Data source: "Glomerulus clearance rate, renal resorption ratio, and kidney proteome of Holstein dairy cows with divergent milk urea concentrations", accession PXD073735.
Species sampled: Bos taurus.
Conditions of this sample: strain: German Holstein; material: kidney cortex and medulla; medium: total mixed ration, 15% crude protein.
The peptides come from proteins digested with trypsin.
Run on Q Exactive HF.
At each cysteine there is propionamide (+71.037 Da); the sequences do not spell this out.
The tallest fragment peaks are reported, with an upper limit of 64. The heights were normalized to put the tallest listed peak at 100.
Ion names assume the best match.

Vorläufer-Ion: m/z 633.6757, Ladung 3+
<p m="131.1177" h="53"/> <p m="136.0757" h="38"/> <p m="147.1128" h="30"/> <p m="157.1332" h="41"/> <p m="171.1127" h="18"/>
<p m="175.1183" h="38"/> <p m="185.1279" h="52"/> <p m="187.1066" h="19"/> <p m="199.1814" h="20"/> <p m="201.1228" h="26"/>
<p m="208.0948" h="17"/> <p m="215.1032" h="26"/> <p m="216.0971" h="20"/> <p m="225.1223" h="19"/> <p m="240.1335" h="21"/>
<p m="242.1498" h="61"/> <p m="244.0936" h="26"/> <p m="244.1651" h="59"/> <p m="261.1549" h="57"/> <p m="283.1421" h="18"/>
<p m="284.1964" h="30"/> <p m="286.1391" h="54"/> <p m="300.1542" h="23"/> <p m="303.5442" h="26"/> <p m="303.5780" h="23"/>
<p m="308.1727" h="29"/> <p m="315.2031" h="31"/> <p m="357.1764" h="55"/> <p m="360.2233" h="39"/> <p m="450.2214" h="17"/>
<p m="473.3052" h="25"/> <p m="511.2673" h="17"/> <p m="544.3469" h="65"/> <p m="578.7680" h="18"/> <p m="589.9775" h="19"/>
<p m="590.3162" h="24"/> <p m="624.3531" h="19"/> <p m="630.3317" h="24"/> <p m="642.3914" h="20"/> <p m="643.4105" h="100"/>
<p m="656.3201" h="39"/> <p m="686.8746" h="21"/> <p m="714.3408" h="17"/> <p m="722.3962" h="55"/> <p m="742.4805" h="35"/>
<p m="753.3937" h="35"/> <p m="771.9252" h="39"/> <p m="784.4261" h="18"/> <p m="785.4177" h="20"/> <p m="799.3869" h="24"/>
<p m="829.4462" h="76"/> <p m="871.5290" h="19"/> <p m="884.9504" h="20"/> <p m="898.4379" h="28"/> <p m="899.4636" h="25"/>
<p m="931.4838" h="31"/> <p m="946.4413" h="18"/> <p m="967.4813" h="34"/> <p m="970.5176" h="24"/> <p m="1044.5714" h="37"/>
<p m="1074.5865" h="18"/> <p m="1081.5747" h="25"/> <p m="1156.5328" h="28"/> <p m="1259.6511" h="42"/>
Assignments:
- 147.1128: y1
- 244.1651: y2
- 315.2031: y3
- 656.3201: y6
- 784.4261: y7
- 931.4838: y8
- 1044.5714: y9
- 1259.6511: y11
- 630.3317: y11 2+
- 686.8746: y12 2+
- 722.3962: y13 2+
- 771.9252: y14 2+
- 829.4462: y15 2+
- 242.1498: b2
- 357.1764: b3
- 884.9504: y16-NH3 2+
- 225.1223: b2-NH3
- 284.1964: int(VAI)
- 286.1391: int(DVA)
Best hit: LQDVAISQLFKPEDAPK
Chance of being right: 0.90
Mods: none
Molecular formula: C86H139N21O27
Calculated monoisotopic mass: 1898.0149 Da
Mass error: -5.1 ppm
Intensity explained: 36%
Bond coverage: 12 of 16
Taxon: Bos taurus
Observed mass: 1898.005 Da